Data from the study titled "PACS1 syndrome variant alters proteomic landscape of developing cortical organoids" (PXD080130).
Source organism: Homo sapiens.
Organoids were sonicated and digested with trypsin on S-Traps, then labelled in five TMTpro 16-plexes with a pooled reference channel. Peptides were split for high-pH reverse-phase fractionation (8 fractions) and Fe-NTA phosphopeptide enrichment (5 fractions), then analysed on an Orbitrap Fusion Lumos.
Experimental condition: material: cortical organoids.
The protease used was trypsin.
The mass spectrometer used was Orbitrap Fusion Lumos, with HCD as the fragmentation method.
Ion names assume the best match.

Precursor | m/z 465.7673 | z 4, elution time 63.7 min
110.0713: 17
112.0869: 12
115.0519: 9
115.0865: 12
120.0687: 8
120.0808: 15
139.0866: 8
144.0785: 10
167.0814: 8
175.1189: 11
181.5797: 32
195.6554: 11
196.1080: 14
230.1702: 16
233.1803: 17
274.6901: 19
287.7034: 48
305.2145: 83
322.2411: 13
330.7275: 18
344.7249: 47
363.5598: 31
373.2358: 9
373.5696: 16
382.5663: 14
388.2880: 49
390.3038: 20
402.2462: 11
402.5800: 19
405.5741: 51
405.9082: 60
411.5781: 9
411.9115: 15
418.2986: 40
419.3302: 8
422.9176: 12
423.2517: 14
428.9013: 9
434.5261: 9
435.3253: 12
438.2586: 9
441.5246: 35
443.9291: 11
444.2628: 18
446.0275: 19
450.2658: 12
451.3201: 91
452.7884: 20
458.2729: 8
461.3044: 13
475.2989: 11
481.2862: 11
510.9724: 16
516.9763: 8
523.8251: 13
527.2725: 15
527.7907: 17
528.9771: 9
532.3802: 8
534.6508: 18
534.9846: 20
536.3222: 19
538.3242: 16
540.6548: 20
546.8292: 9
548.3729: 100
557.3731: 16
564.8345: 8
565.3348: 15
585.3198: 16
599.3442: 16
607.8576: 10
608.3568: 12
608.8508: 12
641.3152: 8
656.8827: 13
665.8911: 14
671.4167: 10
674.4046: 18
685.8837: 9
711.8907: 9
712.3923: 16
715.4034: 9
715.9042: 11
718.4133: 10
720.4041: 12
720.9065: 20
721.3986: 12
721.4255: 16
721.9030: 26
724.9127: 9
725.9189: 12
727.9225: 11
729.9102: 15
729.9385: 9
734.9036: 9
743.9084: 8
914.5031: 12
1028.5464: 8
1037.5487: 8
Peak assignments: y1 +K(tmtpro) (451.3201) | y2 +P (548.3729) | y2^2 (274.6901) | b1 +(tmtpro)-I (418.2986) | b2^2 +R (287.7034) | b3^2 +N (344.7249) | b6^3 +PFR (363.5598) | b7^3 +G (382.5663) | b2-NH3 (557.3731) | b3-NH3 (671.4167) | b5-NH3^2 (458.2729) | b6-NH3^2 (536.3222) | b7-NH3^2 (564.8345) | b8-H3PO4^2 (607.8576) | a1 (390.3038) | imm(R-NH3) (112.0869) | imm(F) (120.0808) | whole tag (305.2145) | b8-H3PO4^2 iso1 (608.3568)
First choice: (tmtpro)-IRNPFRGS(ph)PK(tmtpro)
Match confidence: 0.99
Calculated monoisotopic mass: 1859.0428 Da | Precursor mass error: -1.5 ppm | Matched intensity: 33% | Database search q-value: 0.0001 | Protein: Zinc finger protein 638 (ZNF638, Q14966) | Taxon: Homo sapiens | Observed mass: 1859.040 Da | Order taken from the database: P4-R6